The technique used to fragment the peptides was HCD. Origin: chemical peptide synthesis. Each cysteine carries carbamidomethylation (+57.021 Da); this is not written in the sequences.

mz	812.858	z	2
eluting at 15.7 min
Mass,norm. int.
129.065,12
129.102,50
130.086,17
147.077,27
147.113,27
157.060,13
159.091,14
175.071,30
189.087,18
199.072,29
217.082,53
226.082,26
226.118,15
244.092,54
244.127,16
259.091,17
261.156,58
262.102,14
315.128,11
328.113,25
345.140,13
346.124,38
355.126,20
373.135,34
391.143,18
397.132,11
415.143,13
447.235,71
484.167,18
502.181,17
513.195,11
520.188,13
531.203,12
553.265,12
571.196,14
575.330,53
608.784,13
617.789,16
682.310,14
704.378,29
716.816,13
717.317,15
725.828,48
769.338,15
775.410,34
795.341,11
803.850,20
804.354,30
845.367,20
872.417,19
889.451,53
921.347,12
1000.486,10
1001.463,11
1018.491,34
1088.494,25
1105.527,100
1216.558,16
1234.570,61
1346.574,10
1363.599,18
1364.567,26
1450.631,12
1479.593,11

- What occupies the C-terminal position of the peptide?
  K, lysine.

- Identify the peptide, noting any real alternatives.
  SSSEESENAEKWNK
Estimated confidence: almost certain

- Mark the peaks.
  y1: 147.113
y2: 261.156
y3: 447.235
y4: 575.330
y5: 704.378
y6: 775.410
y7: 889.451
y8: 1018.491
y9: 1105.527
y9 2+: 553.265
y10: 1234.570
y10 2+: 617.789
y11 2+: 682.310
y12: 1450.631
y12 2+: 725.828
y13 2+: 769.338
b2: 175.071
b3: 262.102
b4: 391.143
b5: 520.188
b9: 921.347
b12: 1364.567
y1-H2O: 129.102
y1-NH3: 130.086
y2-NH3: 244.127
y8-H2O: 1000.486
y8-NH3: 1001.463
y9-NH3: 1088.494
y10-H2O: 1216.558
y10-H2O 2+: 608.784
y12-H2O 2+: 716.816
y12-NH3 2+: 717.317
b2-H2O: 157.060
b3-H2O: 244.092
b4-H2O: 373.135
b5-H2O: 502.181
a2: 147.077
p-H2O 2+: 803.850
SE-CO internal: 189.087
SE-H2O internal: 199.072
SE internal: 217.082
EE internal: 259.091
ENA internal: 315.128
SEE-H2O internal: 328.113
SEE internal: 346.124
immonium W: 159.091
p-H2O 2+ 13C: 804.354

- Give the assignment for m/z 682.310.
  Assignment for m/z 682.310: y11 2+, i.e. the last 11 residues (EESENAEKWNK), charge 2+.